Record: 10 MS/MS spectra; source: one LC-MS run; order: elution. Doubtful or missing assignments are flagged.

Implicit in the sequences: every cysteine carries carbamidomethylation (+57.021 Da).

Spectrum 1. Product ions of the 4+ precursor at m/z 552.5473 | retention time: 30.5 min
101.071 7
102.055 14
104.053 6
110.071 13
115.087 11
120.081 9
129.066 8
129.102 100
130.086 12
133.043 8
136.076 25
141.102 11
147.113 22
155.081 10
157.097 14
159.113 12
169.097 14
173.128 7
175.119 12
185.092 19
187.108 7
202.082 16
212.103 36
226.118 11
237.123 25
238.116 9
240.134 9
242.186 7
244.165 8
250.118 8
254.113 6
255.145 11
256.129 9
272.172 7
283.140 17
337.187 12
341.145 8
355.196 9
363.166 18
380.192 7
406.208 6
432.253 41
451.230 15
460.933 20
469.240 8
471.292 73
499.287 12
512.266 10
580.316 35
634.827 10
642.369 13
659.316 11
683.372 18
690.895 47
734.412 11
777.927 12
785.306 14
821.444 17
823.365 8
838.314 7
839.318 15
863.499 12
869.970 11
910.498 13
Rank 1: GGPASVPSSSPGTSVKKPDPNIK [secure]
Share of listed intensity explained: 53%
Organism: Homo sapiens
Explained peaks: {"129.102": "y_1-H2O", "130.086": "y_1-NH3", "147.113": "y_1", "212.103": "b_3", "226.118": "internal GPA", "238.116": "internal PAS-H2O", "242.186": "y_2-H2O", "255.145": "a_4", "256.129": "internal PAS", "283.140": "b_4", "355.196": "internal PASV", "451.230": "b_6-H2O", "460.933": "y_13^3", "469.240": "b_6", "471.292": "y_4", "580.316": "y_17^3", "642.369": "y_12^2", "683.372": "y_6", "690.895": "y_13^2", "734.412": "y_14^2", "777.927": "y_15^2", "821.444": "y_16^2", "869.970": "y_17^2", "910.498": "y_18-H2O^2"}

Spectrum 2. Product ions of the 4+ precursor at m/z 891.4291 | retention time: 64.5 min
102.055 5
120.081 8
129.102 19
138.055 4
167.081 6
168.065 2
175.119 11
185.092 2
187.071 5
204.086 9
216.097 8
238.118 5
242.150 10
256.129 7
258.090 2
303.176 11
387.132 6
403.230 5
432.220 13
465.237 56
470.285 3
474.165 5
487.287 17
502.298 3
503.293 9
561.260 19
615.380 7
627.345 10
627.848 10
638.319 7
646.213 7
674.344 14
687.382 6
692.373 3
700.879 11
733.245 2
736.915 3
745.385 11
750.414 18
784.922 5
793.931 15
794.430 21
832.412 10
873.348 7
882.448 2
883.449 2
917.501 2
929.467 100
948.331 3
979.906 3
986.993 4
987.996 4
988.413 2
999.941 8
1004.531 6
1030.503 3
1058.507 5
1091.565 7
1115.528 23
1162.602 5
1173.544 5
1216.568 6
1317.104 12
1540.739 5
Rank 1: KSATVKPGAVGAGEFVSPCESGDNTGEPSALEEQR isolated at M+1 [probable]
Share of listed intensity explained: 79%
Organism: Homo sapiens
Explained peaks: {"102.055": "immonium E", "120.081": "immonium F", "167.081": "internal SP-H2O", "175.119": "y_1", "185.092": "internal SP", "187.071": "internal GE", "216.097": "internal NT", "238.118": "internal PSA-H2O", "256.129": "internal PSA", "258.090": "internal PC", "303.176": "y_2", "387.132": "internal PCE", "432.220": "y_3", "465.237": "y_8^2", "470.285": "b_10^2", "474.165": "internal SPCE", "487.287": "b_5", "561.260": "y_4", "615.380": "b_6", "627.345": "b_14^2", "627.848": "b_14^2 isotope", "646.213": "internal PCESGD", "674.344": "y_5", "692.373": "b_15-NH3^2", "700.879": "b_15^2", "745.385": "y_6", "750.414": "b_16^2", "784.922": "b_17-H2O^2", "793.931": "b_17^2", "794.430": "b_17^2 isotope", "832.412": "y_7", "929.467": "y_8", "979.906": "y_18-NH3^2", "986.993": "b_20^2", "988.413": "y_18^2", "1030.503": "b_21^2", "1058.507": "y_9", "1115.528": "y_10", "1173.544": "b_24^2", "1216.568": "y_11", "1317.104": "b_27^2"}

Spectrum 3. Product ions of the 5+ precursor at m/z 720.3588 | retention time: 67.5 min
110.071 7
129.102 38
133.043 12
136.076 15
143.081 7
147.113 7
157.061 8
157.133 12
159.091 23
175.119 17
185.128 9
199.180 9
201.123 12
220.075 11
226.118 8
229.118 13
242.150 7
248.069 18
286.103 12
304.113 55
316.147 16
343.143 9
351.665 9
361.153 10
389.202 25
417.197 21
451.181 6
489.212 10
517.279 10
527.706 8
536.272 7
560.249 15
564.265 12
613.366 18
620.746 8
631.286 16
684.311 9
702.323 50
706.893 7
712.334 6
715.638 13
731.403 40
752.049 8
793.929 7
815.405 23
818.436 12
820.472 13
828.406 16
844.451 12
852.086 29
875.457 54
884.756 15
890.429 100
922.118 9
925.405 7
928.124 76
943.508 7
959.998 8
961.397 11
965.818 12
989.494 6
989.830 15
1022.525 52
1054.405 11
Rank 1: CSLQAAAILDANDAHQTETSSSQVKDNKPLVER isolated at M+1 [probable]
Share of listed intensity explained: 51%
Organism: Homo sapiens
Explained peaks: {"110.071": "immonium H", "133.043": "a_1", "143.081": "internal AA", "157.133": "internal AI-CO", "175.119": "y_1", "185.128": "internal AI", "201.123": "internal SL", "220.075": "a_2", "229.118": "internal LD", "242.150": "internal LQ", "248.069": "b_2", "343.143": "b_3-H2O", "361.153": "b_3", "489.212": "b_4", "560.249": "b_5", "613.366": "y_5", "631.286": "b_6", "684.311": "b_7-H2O", "702.323": "b_7", "706.893": "y_12^2", "752.049": "y_20^3", "793.929": "y_14^2", "815.405": "b_8", "828.406": "y_22^3", "844.451": "y_15^2", "852.086": "y_23^3", "890.429": "y_24^3", "928.124": "y_25^3", "965.818": "y_26^3", "989.494": "y_27^3", "989.830": "y_27^3 isotope"}

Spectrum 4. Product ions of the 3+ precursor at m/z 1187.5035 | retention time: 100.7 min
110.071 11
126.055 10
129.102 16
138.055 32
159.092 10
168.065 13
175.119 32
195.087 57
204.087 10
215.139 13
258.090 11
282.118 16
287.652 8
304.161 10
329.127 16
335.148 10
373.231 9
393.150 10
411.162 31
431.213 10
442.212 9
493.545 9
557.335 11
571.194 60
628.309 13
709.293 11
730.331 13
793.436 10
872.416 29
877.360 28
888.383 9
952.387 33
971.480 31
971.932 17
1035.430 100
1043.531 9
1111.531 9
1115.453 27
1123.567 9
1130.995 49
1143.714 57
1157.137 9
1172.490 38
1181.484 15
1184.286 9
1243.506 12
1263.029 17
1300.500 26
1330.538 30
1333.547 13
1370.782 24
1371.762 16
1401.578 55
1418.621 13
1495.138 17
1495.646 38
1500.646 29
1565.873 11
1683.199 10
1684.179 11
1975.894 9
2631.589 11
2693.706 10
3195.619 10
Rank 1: GHSECPSGQSCIPILDDQCFVHPCTGVGECR isolated at M+1 [probable]
Share of listed intensity explained: 40%
Organism: Homo sapiens
Explained peaks: {"110.071": "immonium H", "175.119": "y_1", "195.087": "b_2", "258.090": "internal CP", "282.118": "b_3", "335.148": "y_2", "393.150": "b_4-H2O", "411.162": "b_4", "571.194": "b_5", "1035.430": "y_9", "1172.490": "y_10", "1181.484": "prec-NH3^3", "1263.029": "b_22^2", "1300.500": "b_12", "1418.621": "y_12", "1495.138": "y_26^2", "1495.646": "y_26^2 isotope", "1683.199": "y_29^2", "1684.179": "b_30-H2O^2"}

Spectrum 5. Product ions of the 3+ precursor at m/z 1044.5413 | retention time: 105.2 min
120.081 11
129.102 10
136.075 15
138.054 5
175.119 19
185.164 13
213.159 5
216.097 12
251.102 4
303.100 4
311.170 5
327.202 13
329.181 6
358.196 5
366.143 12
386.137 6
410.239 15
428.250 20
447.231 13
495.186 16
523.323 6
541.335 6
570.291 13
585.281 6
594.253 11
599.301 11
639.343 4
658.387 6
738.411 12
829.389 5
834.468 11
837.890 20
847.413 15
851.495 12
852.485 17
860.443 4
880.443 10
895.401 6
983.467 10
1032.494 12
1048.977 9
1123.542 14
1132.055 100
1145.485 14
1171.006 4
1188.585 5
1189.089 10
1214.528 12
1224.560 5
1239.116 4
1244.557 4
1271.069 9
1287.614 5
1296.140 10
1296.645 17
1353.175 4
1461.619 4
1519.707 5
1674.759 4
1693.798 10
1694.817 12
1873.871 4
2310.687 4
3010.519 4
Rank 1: LVNTLNTIPSLGQSPGPVVVSNN(deam)SSAHGSQR [uncertain] or LVNTLNTIPSLGQSPGPVVVSN(deam)NSSAHGSQR [outside chance]
Organism: Homo sapiens
Explained peaks (first sequence): {"175.119": "y_1", "185.164": "a_2", "213.159": "b_2", "216.097": "internal NT", "311.170": "internal NTL-H2O", "327.202": "b_3", "329.181": "internal NTL", "410.239": "b_4-H2O", "428.250": "b_4", "447.231": "y_4", "523.323": "b_5-H2O", "541.335": "b_5", "738.411": "b_7-H2O", "829.389": "y_8", "847.413": "y_17^2", "851.495": "b_8-H2O", "852.485": "b_8-NH3", "983.467": "y_20^2", "1123.542": "y_23-NH3^2", "1132.055": "y_23^2", "1145.485": "y_11", "1188.585": "y_24^2", "1189.089": "y_24^2 isotope", "1239.116": "y_25^2", "1244.557": "y_12", "1287.614": "y_26-NH3^2", "1296.140": "y_26^2", "1296.645": "y_26^2 isotope"}

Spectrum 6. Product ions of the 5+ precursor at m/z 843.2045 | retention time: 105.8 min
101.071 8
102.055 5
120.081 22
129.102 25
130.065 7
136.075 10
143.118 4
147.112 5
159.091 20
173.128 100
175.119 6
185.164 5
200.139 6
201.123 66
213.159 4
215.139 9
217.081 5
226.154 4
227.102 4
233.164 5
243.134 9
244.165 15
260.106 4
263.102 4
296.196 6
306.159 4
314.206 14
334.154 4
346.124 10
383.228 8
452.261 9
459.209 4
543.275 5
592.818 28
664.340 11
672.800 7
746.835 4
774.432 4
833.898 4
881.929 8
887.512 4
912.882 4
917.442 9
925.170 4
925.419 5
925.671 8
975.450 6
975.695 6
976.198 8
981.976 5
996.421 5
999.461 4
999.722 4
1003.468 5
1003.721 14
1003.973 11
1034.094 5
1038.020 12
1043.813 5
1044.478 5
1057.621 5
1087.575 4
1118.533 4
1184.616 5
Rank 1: TVLSLFDEEEDKMEDQNIIQAPQKEVGKGCDPDAHPK isolated at M+1 [probable]
Share of listed intensity explained: 55%
Organism: Homo sapiens
Explained peaks: {"101.071": "immonium Q", "102.055": "immonium E", "120.081": "immonium F", "129.102": "y_1-H2O", "147.112": "y_1", "173.128": "a_2", "185.164": "internal VL-CO", "201.123": "b_2", "213.159": "internal VL", "226.154": "y_2-H2O", "244.165": "y_2", "263.102": "internal FD", "296.196": "b_3-H2O", "314.206": "b_3", "383.228": "b_4-H2O", "452.261": "y_4", "664.340": "y_6", "881.929": "y_16^2", "917.442": "y_17^2", "996.421": "y_9", "1038.020": "y_19^2"}

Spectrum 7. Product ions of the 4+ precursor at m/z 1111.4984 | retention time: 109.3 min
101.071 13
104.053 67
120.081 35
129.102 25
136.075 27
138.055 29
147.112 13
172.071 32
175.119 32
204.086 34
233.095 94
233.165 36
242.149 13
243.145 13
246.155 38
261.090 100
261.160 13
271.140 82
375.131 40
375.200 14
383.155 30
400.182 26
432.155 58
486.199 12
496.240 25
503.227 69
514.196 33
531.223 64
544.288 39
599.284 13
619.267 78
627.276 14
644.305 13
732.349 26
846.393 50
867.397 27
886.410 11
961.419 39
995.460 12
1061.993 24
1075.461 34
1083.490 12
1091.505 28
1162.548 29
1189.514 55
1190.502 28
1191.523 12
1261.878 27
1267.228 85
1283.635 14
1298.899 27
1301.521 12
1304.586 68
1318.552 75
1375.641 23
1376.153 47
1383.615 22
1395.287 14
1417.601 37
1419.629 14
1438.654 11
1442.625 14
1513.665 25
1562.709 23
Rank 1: MENGVLGNALEGVHVEEEEGEKTEDESLVENNDNIDEEAR isolated at M+1 [probable]
Share of listed intensity explained: 61%
Organism: Homo sapiens
Explained peaks: {"104.053": "immonium M", "172.071": "internal NG", "175.119": "y_1", "233.095": "a_2", "246.155": "y_2", "261.090": "b_2", "271.140": "internal NGV", "375.131": "b_3", "375.200": "y_3", "400.182": "internal ENGV", "432.155": "b_4", "503.227": "a_5", "514.196": "b_5-NH3", "531.223": "b_5", "619.267": "y_5", "627.276": "b_6-NH3", "644.305": "b_6", "732.349": "y_6", "846.393": "y_7", "886.410": "b_9", "961.419": "y_8", "1075.461": "y_9", "1189.514": "y_10", "1301.521": "y_11-NH3", "1304.586": "y_35^3", "1318.552": "y_11", "1417.601": "y_12", "1513.665": "y_13-NH3", "1562.709": "b_29^2"}

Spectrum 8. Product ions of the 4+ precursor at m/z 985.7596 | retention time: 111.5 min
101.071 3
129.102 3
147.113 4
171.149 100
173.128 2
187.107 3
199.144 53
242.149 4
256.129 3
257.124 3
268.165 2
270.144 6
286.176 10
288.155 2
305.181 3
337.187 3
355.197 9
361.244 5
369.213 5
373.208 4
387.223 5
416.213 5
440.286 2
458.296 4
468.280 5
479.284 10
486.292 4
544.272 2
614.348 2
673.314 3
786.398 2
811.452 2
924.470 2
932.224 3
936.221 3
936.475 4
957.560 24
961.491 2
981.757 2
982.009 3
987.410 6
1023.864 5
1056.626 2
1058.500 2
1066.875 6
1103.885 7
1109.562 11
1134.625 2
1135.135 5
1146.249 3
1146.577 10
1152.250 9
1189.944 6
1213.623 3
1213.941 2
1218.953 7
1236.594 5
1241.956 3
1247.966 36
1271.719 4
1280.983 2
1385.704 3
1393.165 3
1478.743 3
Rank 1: VVSSLQQEIWEEEDLNRKEIQDSQVPLEKETLK [secure]
Share of listed intensity explained: 82%
Organism: Homo sapiens
Explained peaks: {"101.071": "immonium Q", "129.102": "y_1-H2O", "147.113": "y_1", "171.149": "a_2", "187.107": "internal VS", "199.144": "b_2", "242.149": "internal LQ", "257.124": "internal QQ", "268.165": "b_3-H2O", "270.144": "internal SSL-H2O", "286.176": "b_3", "288.155": "internal SSL", "355.197": "b_4-H2O", "361.244": "y_3", "373.208": "b_4", "387.223": "internal VSSL", "416.213": "internal SSLQ", "458.296": "a_5", "468.280": "b_5-H2O", "479.284": "y_8^2", "486.292": "b_5", "614.348": "b_6", "936.221": "y_31^4", "936.475": "y_31^4 isotope", "957.560": "y_8", "1023.864": "y_25^3", "1056.626": "y_9", "1066.875": "y_26^3", "1109.562": "y_27^3", "1134.625": "y_19^2", "1135.135": "y_19^2 isotope", "1152.250": "y_28^3", "1189.944": "y_29^3", "1213.623": "b_20^2", "1218.953": "y_30^3", "1247.966": "y_31^3", "1271.719": "y_11", "1280.983": "y_32^3", "1385.704": "y_23^2", "1478.743": "y_24^2"}

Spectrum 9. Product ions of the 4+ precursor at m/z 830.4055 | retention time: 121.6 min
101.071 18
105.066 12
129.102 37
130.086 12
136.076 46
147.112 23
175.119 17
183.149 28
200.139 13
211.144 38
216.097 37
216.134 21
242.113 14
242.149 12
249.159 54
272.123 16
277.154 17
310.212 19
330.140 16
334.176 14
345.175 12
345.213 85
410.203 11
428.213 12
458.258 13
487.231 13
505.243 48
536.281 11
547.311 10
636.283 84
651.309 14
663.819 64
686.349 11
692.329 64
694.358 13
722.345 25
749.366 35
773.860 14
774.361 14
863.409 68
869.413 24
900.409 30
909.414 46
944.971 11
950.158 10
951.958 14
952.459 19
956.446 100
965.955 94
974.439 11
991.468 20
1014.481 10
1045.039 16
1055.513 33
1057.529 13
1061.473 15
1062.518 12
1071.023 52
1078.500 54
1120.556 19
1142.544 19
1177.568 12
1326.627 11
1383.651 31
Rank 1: SKEITSDTMEQSIHETIPLVSQNIMCPTK isolated at M+1 [probable]
Share of listed intensity explained: 57%
Organism: Homo sapiens
Explained peaks: {"101.071": "immonium Q", "129.102": "y_1-H2O", "130.086": "y_1-NH3", "147.112": "y_1", "183.149": "internal IP-CO", "211.144": "internal IP", "216.097": "internal QS", "216.134": "b_2", "310.212": "internal PLV", "330.140": "internal SQN", "345.175": "b_3", "345.213": "y_3", "458.258": "b_4", "487.231": "y_4-H2O", "505.243": "y_4", "636.283": "y_5", "694.358": "y_12^2", "749.366": "y_6", "863.409": "y_7", "900.409": "b_16-H2O^2", "909.414": "b_16^2", "965.955": "b_17^2", "974.439": "y_8-NH3", "991.468": "y_8", "1014.481": "b_18^2", "1061.473": "y_9-NH3", "1062.518": "b_19-NH3^2", "1071.023": "b_19^2", "1078.500": "y_9", "1120.556": "b_20^2", "1177.568": "y_10"}

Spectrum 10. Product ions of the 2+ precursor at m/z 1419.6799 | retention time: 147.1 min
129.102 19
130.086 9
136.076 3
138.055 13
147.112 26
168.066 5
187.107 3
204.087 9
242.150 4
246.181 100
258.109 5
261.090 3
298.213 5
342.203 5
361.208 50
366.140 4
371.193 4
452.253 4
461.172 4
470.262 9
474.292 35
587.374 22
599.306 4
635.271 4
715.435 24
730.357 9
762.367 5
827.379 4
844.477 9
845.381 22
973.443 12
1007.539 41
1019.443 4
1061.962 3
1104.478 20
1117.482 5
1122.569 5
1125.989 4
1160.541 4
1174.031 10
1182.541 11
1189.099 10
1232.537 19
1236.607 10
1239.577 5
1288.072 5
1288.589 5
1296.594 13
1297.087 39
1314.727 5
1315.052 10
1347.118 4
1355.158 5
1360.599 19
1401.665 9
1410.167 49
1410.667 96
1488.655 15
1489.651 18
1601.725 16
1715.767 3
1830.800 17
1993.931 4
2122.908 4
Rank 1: EMAEIRDQMQQQLNDYEQLLDVK isolated at M+1 [probable]
Share of listed intensity explained: 87%
Organism: Homo sapiens
Explained peaks: {"129.102": "y_1-H2O", "130.086": "y_1-NH3", "136.076": "immonium Y", "147.112": "y_1", "242.150": "internal QL", "246.181": "y_2", "258.109": "internal EQ", "261.090": "b_2", "342.203": "internal LLD", "361.208": "y_3", "371.193": "internal EQL", "461.172": "b_4", "470.262": "internal QLLD", "474.292": "y_4", "587.374": "y_5", "715.435": "y_6", "730.357": "b_6", "827.379": "b_7-H2O", "844.477": "y_7", "845.381": "b_7", "973.443": "b_8", "1007.539": "y_8", "1061.962": "b_17^2", "1104.478": "b_9", "1117.482": "b_18-NH3^2", "1122.569": "y_9", "1125.989": "b_18^2", "1182.541": "b_19^2", "1189.099": "y_19^2", "1232.537": "b_10", "1236.607": "y_10", "1288.072": "b_21-NH3^2", "1296.594": "b_21^2", "1297.087": "b_21^2 isotope", "1360.599": "b_11", "1410.167": "prec-H2O^2", "1410.667": "prec-NH3^2", "1488.655": "b_12", "1489.651": "b_12 isotope", "1601.725": "b_13", "1715.767": "b_14", "1830.800": "b_15", "2122.908": "b_17"}

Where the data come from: Biological source: Homo sapiens. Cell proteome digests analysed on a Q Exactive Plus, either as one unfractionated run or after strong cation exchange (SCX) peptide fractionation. Sample conditions: method: strong cation exchange fractionation; extract: strong cation exchange peptide fraction; fraction: SCX fraction 5. Digestion enzyme: trypsin. Fragmentation technique: HCD.